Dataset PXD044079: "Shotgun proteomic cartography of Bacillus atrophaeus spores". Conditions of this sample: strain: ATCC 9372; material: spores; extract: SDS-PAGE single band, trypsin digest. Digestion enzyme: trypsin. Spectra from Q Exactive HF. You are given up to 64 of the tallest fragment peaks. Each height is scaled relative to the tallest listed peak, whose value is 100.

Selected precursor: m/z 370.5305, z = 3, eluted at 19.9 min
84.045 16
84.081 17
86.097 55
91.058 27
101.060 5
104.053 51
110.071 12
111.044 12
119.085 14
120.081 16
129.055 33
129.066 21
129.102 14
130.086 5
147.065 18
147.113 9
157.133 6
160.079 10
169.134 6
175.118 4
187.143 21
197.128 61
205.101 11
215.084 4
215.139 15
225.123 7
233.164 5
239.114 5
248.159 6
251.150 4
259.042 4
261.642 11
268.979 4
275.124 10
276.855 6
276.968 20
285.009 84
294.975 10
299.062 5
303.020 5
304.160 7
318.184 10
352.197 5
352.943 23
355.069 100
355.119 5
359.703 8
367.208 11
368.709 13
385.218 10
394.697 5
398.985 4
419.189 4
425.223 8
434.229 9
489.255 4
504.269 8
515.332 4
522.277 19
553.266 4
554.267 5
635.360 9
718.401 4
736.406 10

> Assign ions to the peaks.
m/z 147.113: y1 +K
m/z 248.159: y2 +T
m/z 385.218: y3 +H
m/z 522.277: y4 +H
m/z 261.642: y4^2+
m/z 635.360: y5 +L
m/z 318.184: y5^2+
m/z 736.406: y6 +T
m/z 368.709: y6^2+
m/z 434.229: y7^2+ +M
m/z 129.102: y1-H2O
m/z 130.086: y1-NH3
m/z 367.208: y3-H2O
m/z 504.269: y4-H2O
m/z 718.401: y6-H2O
m/z 359.703: y6-H2O^2+
m/z 425.223: y7-H2O^2+
m/z 225.123: b2-H2O
m/z 215.139: a2
m/z 352.197: internal-TLH
m/z 489.255: internal-TLHH
m/z 84.045: E-H2O immonium
m/z 84.081: K-NH3 immonium
m/z 86.097: L/I immonium
m/z 104.053: M immonium
m/z 110.071: H immonium

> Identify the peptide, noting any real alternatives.
EIMTLHHTK
Est. probability: 0.99

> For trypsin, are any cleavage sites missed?
Zero missed sites.